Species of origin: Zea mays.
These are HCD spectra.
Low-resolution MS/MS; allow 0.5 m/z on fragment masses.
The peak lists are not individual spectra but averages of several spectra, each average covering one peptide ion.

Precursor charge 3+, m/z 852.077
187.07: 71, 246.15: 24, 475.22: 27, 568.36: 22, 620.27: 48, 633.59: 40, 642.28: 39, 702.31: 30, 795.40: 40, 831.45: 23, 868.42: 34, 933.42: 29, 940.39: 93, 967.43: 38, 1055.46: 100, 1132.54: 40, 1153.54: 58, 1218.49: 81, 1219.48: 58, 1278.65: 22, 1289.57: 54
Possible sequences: {"ADGISSHLSVGQIAYDTGYGSTQAR": "90%"}
PTMs: none; Theoretical neutral mass: 2553.2096 Da; Backbone bonds with an ion: 10 of 24; Residues whose order the peaks leave open: A1-D2, G3-S9, G11-Q12, T17-S21, T22-Q23, A24-R25
Fragment annotation:
187.07: 71 b(2)+, 246.15: 24 y(2)+, 475.22: 27 y(4)+, 568.36: 22 n/a, 620.27: 48 n/a, 633.59: 40 b(13)++, 642.28: 39 n/a, 702.31: 30 y(13)++, 795.40: 40 n/a, 831.45: 23 n/a, 868.42: 34 b(9)+, 933.42: 29 n/a, 940.39: 93 y(9)+, 967.43: 38 b(10)+, 1055.46: 100 y(10)+, 1132.54: 40 n/a, 1153.54: 58 n/a, 1218.49: 81 y(11)+, 1219.48: 58 y(11)+ 13C, 1278.65: 22 n/a, 1289.57: 54 y(12)+